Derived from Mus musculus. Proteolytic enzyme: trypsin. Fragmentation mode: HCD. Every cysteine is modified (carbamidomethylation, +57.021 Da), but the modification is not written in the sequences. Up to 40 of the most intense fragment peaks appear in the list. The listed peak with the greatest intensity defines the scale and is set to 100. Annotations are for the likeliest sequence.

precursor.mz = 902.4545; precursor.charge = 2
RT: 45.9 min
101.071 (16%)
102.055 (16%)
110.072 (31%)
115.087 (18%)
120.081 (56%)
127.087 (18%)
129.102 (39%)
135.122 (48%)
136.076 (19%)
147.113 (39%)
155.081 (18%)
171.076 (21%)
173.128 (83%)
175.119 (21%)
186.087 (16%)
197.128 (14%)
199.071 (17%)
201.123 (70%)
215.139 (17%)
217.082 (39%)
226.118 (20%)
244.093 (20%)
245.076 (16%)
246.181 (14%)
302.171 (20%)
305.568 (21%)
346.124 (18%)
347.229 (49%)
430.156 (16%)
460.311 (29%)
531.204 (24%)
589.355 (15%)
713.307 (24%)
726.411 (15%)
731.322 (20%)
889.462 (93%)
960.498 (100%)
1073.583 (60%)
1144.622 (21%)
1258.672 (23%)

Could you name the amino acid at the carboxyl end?
Lysine, symbol K.

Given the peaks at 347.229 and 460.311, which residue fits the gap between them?
The distance between the peaks is 113.082, which fits the residue mass of leucine or isoleucine (L/I), 113.084.

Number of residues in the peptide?
The peptide is 17 residues long.

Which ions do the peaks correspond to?
102.055 → Imm-E
129.102 → y1-H2O
147.113 → y1
173.128 → a2
186.087 → internal NA
197.128 → internal LT-H2O
199.071 → internal TD-H2O
201.123 → b2
215.139 → internal LT
217.082 → internal TD
244.093 → internal EN
245.076 → internal DE
246.181 → y2
302.171 → b3
346.124 → internal TDE
347.229 → y3
430.156 → internal DENA
460.311 → y4
589.355 → y5
713.307 → b7-H2O
731.322 → b7
889.462 → y8
960.498 → y9
1073.583 → y10
1144.622 → y11
1258.672 → y12

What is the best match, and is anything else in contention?
1. SLTDENALAGNEELTVK	99%

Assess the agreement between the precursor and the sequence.
By calculation the m/z is 902.4522, which means an error of +2.6 ppm.

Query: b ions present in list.
b2, b3 and b7.

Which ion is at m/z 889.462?
You are looking at y8 at m/z 889.462, which corresponds to the last 8 residues (GNEELTVK), charge 1+.